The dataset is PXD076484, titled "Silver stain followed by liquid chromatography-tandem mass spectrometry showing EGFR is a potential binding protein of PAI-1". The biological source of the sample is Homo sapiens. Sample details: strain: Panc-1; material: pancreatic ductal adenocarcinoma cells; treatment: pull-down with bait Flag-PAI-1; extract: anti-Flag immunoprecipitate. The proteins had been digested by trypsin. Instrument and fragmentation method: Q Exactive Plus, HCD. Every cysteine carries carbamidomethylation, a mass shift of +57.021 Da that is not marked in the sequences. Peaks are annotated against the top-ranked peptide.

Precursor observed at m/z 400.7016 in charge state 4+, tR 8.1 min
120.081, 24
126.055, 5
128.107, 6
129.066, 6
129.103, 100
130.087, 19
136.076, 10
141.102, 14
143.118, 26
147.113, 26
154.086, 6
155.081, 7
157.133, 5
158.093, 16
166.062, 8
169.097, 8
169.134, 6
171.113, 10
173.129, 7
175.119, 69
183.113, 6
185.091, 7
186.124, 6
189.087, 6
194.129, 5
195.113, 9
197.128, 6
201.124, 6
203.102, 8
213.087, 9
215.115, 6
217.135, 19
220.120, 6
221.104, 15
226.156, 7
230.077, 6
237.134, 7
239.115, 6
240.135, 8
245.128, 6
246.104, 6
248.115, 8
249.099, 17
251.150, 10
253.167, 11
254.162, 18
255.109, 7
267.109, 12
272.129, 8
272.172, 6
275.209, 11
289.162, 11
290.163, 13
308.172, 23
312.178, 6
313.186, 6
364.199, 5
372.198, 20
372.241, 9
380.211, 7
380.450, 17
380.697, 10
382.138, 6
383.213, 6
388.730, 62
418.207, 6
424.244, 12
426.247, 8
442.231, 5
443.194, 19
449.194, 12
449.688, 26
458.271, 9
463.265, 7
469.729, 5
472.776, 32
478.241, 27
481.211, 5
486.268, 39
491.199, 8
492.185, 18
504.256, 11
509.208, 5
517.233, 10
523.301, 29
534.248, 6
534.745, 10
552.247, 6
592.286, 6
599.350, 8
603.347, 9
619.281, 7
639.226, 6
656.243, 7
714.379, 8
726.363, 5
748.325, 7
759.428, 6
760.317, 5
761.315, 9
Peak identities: 175.12 (y1), 388.73 (y7++), 472.78 (y9++), 523.30 (y5), 492.19 (b4-NH3), 254.16 (y2-H2O), 249.10 (b2-NH3), 158.09 (y1-NH3), 248.12 (b2-H2O), 426.25 (y4), 491.20 (b4-H2O), 255.11 (b4++), 656.24 (b5), 246.10 (b4-H2O++), 759.43 (y7-NH3), 272.17 (y2), 639.23 (b5-NH3), 509.21 (b4)
Peptide call: QHQDM(ox)PAPRPPGPR (99%)
Modified residues: oxidation on M5
Chemical formula: C67H106N24O20S
Calculated mass: 1598.7736 Da
Precursor mass error: +2.3 ppm
Explained intensity: 26%
Bonds covered: 7 of 13
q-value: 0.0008
Species: Homo sapiens
Observed mass: 1598.777 Da